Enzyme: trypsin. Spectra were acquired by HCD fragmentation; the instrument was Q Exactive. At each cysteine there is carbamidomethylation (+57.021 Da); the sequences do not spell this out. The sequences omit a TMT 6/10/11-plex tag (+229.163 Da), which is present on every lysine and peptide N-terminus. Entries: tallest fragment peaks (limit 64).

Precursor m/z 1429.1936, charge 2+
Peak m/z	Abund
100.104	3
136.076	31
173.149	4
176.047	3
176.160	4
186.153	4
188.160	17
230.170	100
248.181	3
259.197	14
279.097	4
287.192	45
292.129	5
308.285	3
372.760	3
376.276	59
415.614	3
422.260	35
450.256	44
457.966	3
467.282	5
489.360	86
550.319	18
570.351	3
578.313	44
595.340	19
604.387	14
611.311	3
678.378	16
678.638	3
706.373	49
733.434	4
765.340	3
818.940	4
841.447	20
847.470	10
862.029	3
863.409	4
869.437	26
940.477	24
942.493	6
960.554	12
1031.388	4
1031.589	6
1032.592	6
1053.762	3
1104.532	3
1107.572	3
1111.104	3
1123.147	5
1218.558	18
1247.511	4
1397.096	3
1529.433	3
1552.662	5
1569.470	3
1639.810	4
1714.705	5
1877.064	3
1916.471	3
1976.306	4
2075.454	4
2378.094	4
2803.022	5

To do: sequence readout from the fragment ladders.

The neutral mass is 2856.373 Da for the 2+ precursor at m/z 1429.1936.

y series (read from the C-terminus; start 19.018, water plus a proton):
y1 376.276: +357.258 = K(+229.16)
y2 489.360: +113.084 = L/I
y3 604.387: +115.027 = D
y4 733.434: +129.047 = E
y5 847.470: +114.036 = N
y6 960.554: +113.084 = L/I
y7 1031.589: +71.035 = A
y 1639.810: +608.221 = unidentified residues
Beyond the last y ion, up to the whole peptide (MH+): 1217.57 = unidentified residues

The b-ion series, read from the N-terminus, with a start of 1.007 (one proton):
b1 287.192: +286.185 = G with the terminal +229.16
b2 450.256: +163.064 = Y
b3 578.313: +128.057 = Q
b4 706.373: +128.060 = Q
b5 869.437: +163.064 = Y
b6 940.477: +71.040 = A
b8 1218.558: +278.081 = tentatively D + Y, or M + M(+15.99), order unknown

These singly charged ions give only part of the sequence: GYQQYA(278.081 Da)(608.221 Da)ALNEDLK. L = Leu or Ile.

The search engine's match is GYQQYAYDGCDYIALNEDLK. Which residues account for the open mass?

- YD: calculated 278.090, observed 278.081
- GC[+57.0215]DYI: calculated 608.226, observed 608.221
Calculated mass 2856.368 Da; observed 2856.373 Da.

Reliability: 99%
Peak assignments: cleaved tag 230.170, y_2 489.360, y_1 376.276, b_4 706.373, b_1 287.192, b_3 578.313, b_2 450.256, a_2 422.260, immonium Y 136.076, b_5 869.437, b_6 940.477, a_5 841.447, a_3 550.319, b_8 1218.558, a_4 678.378, a_1 259.197, y_3 604.387, y_6 960.554, y_5 847.470, y_7+i 1032.592, y_7 1031.589, YQ internal 292.129, y_4 733.434, YD internal 279.097, y_12 1639.810